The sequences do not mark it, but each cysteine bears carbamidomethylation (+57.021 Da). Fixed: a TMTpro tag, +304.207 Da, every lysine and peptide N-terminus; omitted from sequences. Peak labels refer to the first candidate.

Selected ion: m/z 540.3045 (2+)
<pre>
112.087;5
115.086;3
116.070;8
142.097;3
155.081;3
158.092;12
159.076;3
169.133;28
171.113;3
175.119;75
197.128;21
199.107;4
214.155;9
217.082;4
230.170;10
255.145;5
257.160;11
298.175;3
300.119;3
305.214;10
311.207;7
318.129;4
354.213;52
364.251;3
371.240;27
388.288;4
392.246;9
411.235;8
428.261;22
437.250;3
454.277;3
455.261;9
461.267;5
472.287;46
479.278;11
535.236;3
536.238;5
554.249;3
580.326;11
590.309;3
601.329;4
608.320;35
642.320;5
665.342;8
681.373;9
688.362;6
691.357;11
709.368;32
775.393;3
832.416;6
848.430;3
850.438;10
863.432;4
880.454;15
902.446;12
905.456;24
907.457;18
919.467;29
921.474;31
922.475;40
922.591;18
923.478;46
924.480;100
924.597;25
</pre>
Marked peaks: y1 175.12, y3 371.24, y4 472.29, y5 601.33, y6 688.36, b1 392.25, b2 479.28, b3 608.32, b4 709.37, y1-17 158.09, y2-17 257.16, y3-17 354.21, y4-18 454.28, y4-17 455.26, b2-18 461.27, b3-18 590.31, b4-18 691.36, a1 364.25, a3 580.33, a4 681.37, internal-TPV 298.18, internal-SET-18 300.12, internal-SET 318.13, imm. R-17 112.09, whole tag 305.21
Match: SSETPVR
Assignment confidence: 99%
Lower-ranked matches: none
Mods: only the fixed ones; Monoisotopic mass: 1078.5943 Da; Error: +0.1 ppm; Backbone bonds with an ion: 5 of 6; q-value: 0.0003; Protein match: Coagulation factor XIII A chain (F13a1, Q8BH61); Location: 305-311; Species: Mus musculus; Measured neutral mass: 1078.594 Da

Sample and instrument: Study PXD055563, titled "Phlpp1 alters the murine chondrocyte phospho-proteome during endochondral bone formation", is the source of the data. Sample source (organism): Mus musculus. Experimental condition: material: chondrocytes; extract: total protein (unenriched); fraction: 02. Peptides were generated by digestion with trypsin. Data were collected on Orbitrap Fusion Lumos.